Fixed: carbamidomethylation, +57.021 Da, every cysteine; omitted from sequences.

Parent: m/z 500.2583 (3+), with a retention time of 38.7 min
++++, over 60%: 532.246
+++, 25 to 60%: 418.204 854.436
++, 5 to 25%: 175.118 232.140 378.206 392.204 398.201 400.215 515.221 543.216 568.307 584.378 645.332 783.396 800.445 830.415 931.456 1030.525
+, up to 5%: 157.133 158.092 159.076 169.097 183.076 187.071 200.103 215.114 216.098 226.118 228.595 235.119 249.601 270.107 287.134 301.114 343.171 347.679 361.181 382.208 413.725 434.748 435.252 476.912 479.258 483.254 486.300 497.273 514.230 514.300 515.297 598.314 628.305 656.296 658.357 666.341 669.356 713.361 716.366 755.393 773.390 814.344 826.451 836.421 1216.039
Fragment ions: 175.118 (y_1 +R), 232.140 (y_2 +G), 361.181 (y_3 +E), 418.204 (y_4 +G), 532.246 (y_5 +N), 645.332 (y_6 +I), 716.366 (y_7 +A), 773.390 (y_8 +G), 830.415 (y_9 +G), 931.456 (y_10 +T), 1030.525 (y_11 +V), 169.097 (b_2 +AP), 226.118 (b_3 +G), 568.307 (b_6 +DKV), 669.356 (b_7 +T), 783.396 (b_9 +GG), 392.204 (b_9^2), 854.436 (b_10 +A), 158.092 (y_1-NH3), 215.114 (y_2-NH3), 343.171 (y_3-H2O), 514.230 (y_5-H2O), 515.221 (y_5-NH3), 628.305 (y_6-NH3), 836.421 (b_10-H2O), 159.076 (internal TG), 187.071 (internal GE), 216.098 (internal TGG), 270.107 (internal PGD), 287.134 (internal TGGA), 301.114 (internal NGE), 398.201 (internal PGDK), 400.215 (internal GDKV), 497.273 (internal PGDKV), 598.314 (internal PGDKVT)
Potential peptides:
1. APGDKVTGGAINGEGR (firm)
PTMs: none | Calculated mass: 1497.7536 Da | Error: -0.3 ppm | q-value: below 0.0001 | Protein match: P-type Cu(2+) transporter (PA3920, Q9HX93) | Neutral mass: 1497.753 Da | Order taken from the database: A1-P2, D4-K5

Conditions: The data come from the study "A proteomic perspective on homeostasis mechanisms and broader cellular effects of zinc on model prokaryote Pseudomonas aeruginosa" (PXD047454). The biological source of the sample is Pseudomonas aeruginosa PAO1. Experimental condition: material: cells; medium: M9 minimal medium; time: 16 h (mid-log phase). The digestion used trypsin. The peptides were measured on Q Exactive.